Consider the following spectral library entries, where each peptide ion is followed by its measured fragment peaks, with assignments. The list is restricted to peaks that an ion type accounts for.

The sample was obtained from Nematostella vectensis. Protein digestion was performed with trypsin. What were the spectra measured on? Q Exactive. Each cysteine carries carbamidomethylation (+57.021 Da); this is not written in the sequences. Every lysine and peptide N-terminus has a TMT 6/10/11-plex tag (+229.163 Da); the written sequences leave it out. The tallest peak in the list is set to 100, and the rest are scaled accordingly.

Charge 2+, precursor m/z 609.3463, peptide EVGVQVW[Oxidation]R
101.071	20	imm Q
112.087	12	imm R-NH3
157.108	4	y_1-H2O
158.092	15	y_1-NH3
175.118	93	y_1
228.133	6	int. VQ
230.169	62	cleaved tag
285.154	8	int. GVQ
302.148	7	int. VW[Oxidation]
331.216	24	a_1
359.211	57	b_1
360.165	40	y_2-NH3
377.192	8	y_2
384.223	8	int. VGVQ
430.284	9	a_2
458.279	20	b_2
459.233	8	y_3-NH3
476.260	7	y_3
515.301	40	b_3
586.375	13	a_4
587.289	3	y_4-NH3
604.318	5	y_4
614.368	54	b_4
703.384	5	y_5
714.431	11	a_5
742.427	100	b_5
760.407	32	y_6
813.500	6	a_6
824.468	4	b_6-NH3
841.495	49	b_6
859.474	52	y_7
Match confidence: 0.90

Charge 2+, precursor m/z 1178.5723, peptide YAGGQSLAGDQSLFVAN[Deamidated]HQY
110.071	100	imm H
120.081	19	imm F
225.097	17	int. N[Deamidated]H-CO
230.169	80	cleaved tag
253.092	26	int. N[Deamidated]H
266.123	40	int. HQ
310.138	15	y_2
324.129	25	int. AN[Deamidated]H
365.237	16	a_1
381.150	16	int. N[Deamidated]HQ
393.232	40	b_1
447.197	42	y_3
452.187	16	int. AN[Deamidated]HQ
464.269	28	b_2
521.290	14	b_3
562.224	14	y_4
578.310	13	b_4
633.259	25	y_5
678.374	11	a_5
706.368	32	b_5
732.327	9	y_6
793.400	53	b_6
878.489	12	a_7
879.395	12	y_7
906.484	47	b_7
977.519	45	b_8
1024.003	9	b_18 2+
1034.542	10	b_9
1149.569	56	b_10
1277.623	17	b_11
1346.646	30	b_12-H2O
1364.656	25	b_12
1477.742	26	b_13
1624.812	22	b_14
1723.877	15	b_15
1794.910	9	b_16
1909.944	11	b_17
Match confidence: 0.99